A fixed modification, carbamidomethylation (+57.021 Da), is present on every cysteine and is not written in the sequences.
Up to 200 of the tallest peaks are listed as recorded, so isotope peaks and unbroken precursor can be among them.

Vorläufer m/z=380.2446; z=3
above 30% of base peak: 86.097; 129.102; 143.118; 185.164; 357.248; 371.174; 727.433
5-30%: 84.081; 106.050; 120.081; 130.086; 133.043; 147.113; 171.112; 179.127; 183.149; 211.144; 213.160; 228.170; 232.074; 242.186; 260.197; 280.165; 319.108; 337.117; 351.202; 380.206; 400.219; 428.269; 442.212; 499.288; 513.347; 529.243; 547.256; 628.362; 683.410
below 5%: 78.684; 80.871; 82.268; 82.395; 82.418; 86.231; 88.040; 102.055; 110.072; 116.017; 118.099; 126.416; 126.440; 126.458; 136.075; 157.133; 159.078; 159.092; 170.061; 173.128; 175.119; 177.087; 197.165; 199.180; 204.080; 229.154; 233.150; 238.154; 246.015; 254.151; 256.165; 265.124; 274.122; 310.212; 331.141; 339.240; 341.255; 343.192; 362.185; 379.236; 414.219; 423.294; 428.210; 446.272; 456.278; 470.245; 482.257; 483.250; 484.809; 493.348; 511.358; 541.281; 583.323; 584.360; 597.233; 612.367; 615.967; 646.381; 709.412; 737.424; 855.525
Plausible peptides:
1) GLIKVN[Deamidated]GVPLK | 0.99
Molecular formula: C53H95N13O14
Monoisotopic mass: 1137.7121 Da
Error: -0.2 ppm
Share of listed intensity explained: 63%
Bonds covered: 8 of 10
Species: Sordaria macrospora
Fragment matches:
ion	m/z
y1	147.113
y2	260.197
y3	357.248
y3^2+	179.127
y6	628.362
y7	727.433
y8	855.525
y8^2+	428.269
y9^2+	484.809
b2	171.112
b5	511.358
b7	683.410
y1-18	129.102
y1-17	130.086
y2-18	242.186
y3-18	339.240
b5-18	493.348
a2	143.118
PL-28 internal	183.149
PL internal	211.144
KV internal	228.170
GVP internal	254.151
VPL internal	310.212
IKV internal	341.255
KVN[Deamidated]G internal	400.219
IKVN[Deamidated] internal	456.278
imm. K-17	84.081
imm. L/I	86.097

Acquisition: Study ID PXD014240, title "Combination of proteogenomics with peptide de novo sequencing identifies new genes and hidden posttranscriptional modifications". Organism: Sordaria macrospora. Sample details: strain: R19027 (wild type); genotype: wild type; genome: PRJNA391581; material: mycelium; time: 7 days; medium: BMM liquid medium; method: trypsin digestion, pH 8. Digestion protease: trypsin.